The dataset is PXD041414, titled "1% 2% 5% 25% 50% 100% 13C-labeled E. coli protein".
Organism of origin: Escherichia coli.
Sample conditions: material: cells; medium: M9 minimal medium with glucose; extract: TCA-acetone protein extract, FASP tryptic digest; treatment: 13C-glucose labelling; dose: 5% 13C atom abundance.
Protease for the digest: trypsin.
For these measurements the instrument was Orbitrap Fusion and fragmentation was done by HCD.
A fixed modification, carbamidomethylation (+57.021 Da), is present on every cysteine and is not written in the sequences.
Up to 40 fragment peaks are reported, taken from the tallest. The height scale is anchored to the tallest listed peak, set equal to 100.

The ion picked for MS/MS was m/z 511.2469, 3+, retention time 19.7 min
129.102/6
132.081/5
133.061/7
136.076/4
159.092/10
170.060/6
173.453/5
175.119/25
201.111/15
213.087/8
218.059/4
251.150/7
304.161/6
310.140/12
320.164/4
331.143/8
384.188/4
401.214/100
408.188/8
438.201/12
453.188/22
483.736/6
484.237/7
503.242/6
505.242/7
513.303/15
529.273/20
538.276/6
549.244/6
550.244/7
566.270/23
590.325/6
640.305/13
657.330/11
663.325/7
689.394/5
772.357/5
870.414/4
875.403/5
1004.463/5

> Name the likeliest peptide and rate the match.
WEHLPPDQQPER
Reliability: very high
Alternative assignments: none

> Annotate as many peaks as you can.
y_3 (401.214) | y_1 (175.119) | b_4 (566.270) | b_3 (453.188) | y_4 (529.273) | y_3²⁺ (201.111) | y_5-NH3 (640.305) | b_7²⁺ (438.201) | internal PPD (310.140) | y_5 (657.330) | W immonium (159.092) | internal PD (213.087) | y_8²⁺ 13C (484.237) | precursor-H2O³⁺ (505.242) | b_5 (663.325) | internal HL (251.150) | y_8²⁺ (483.736) | y_2 (304.161) | a_4 (538.276) | b_7 (875.403) | y_6 (772.357) | y_3-NH3 (384.188) | y_5-H2O²⁺ (320.164)

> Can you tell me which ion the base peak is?
At m/z 401.214: y_3, corresponding to the last 3 residues (PER), charge 1+.

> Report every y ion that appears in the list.
y1, y2, y3, y4, y5, y6 and y8.

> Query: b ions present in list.
b3, b4, b5 and b7.